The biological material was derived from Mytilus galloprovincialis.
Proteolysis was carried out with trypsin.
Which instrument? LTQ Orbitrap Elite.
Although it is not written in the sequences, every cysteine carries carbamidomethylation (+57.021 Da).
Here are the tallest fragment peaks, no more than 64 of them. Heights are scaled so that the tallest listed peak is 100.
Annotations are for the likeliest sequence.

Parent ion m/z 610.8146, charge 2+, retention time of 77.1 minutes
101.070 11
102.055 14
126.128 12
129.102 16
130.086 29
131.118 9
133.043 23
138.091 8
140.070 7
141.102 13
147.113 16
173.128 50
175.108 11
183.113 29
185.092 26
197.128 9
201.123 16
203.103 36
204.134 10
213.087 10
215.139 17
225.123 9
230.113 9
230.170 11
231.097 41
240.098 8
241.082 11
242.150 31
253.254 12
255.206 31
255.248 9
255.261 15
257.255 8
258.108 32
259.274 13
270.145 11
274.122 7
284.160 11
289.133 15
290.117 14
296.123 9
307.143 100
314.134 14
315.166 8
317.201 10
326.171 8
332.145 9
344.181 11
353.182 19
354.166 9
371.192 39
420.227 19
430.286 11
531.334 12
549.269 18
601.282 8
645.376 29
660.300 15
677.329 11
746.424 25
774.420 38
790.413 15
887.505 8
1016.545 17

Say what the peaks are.
Q immonium	101.07
E immonium	102.06
y(1)-H2O	129.10
y(1)-NH3	130.09
C(cam) immonium	133.04
y(1)	147.11
a(2)	173.13
b(2)-H2O	183.11
b(2)	201.12
b(3)-H2O	284.16
y(2)-H2O	289.13
y(2)-NH3	290.12
y(2)	307.14
int(TTE-H2O)	314.13
int(TEL-H2O)	326.17
int(TTE)	332.15
int(TEL)	344.18
int(ELQ-H2O)	353.18
int(ELQ)	371.19
y(3)	420.23
y(4)	549.27
y(5)-NH3	660.30
y(5)	677.33
y(6)	790.41

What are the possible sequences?
VTTELQEICK
Estimated probability: 0.99